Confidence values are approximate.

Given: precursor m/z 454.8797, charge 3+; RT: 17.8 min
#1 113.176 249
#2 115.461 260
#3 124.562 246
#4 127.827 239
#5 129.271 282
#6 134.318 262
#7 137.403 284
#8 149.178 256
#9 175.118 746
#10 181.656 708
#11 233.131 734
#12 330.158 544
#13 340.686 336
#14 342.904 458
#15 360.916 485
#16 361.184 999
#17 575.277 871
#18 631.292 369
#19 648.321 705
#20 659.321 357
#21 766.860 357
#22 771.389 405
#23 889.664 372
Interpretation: KRGDSDEDVADR
Conf.: 0.90
Molecular formula: C52H87N19O24; Calculated mass: 1361.6171 Da; Bonds covered: 4 of 11; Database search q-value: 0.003; Protein: Probable fatty-acid-AMP ligase FadD24 (Fatty-acid-AMP synthetase) (Fatty-acid-AMP synthase) (fadD24, O53903); Protein positions: 515-526; Protein's organism: Mycobacterium tuberculosis; Order taken from the database: K1-D6, D8-V9, A10-D11
Ion assignments:
175.118: y1
330.158: b6++
361.184: y3
575.277: y5

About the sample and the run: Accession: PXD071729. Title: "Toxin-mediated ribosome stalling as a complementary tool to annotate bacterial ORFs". This one is from Mycobacterium tuberculosis H37Rv. Digestion of the proteins employed trypsin. The instrument used was Orbitrap Eclipse.